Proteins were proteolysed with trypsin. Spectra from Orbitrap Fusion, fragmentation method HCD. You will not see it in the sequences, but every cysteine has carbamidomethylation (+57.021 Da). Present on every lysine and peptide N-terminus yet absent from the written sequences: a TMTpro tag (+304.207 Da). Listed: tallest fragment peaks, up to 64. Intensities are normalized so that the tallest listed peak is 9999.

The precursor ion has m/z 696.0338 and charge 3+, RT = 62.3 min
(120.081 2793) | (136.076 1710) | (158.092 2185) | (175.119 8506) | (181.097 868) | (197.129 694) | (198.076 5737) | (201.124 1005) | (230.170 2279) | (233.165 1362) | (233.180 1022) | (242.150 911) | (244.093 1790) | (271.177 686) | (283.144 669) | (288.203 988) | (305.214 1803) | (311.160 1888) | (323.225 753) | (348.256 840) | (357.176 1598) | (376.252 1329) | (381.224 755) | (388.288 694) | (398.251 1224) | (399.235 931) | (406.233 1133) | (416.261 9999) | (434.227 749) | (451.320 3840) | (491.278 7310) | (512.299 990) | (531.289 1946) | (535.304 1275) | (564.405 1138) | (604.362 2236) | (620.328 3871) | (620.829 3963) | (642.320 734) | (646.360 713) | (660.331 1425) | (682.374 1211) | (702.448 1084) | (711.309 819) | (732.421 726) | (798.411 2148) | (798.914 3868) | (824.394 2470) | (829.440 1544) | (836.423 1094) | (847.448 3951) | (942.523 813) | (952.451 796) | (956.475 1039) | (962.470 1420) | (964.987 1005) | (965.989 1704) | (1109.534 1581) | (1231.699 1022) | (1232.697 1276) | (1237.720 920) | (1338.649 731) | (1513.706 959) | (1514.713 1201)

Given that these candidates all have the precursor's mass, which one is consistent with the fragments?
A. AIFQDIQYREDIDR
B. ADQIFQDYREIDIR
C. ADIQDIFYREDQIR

Answer: C
b and y ion matches: 3 for A, 7 for B and 12 for C.

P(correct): 99%
Labelled peaks: 120.081 = imm F; 136.076 = imm Y; 158.092 = y1-NH3; 175.119 = y1; 242.150 = int. IQ; 244.093 = int. QD; 271.177 = y2-NH3; 288.203 = y2; 305.214 = tag ion; 348.256 = a1; 357.176 = int. DIQ; 376.252 = b1; 398.251 = y3-H2O; 399.235 = y3-NH3; 416.261 = y3; 491.278 = b2; 531.289 = y4; 604.362 = b3; 620.328 = y9(2+); 620.829 = y9(2+) M+1; 642.320 = y5-H2O; 660.331 = y5; 732.421 = b4; 798.411 = y12(2+); 798.914 = y12(2+) M+1; 829.440 = b5-H2O; 847.448 = b5; 942.523 = b6-H2O; 962.470 = y7-NH3; 1109.534 = y8-NH3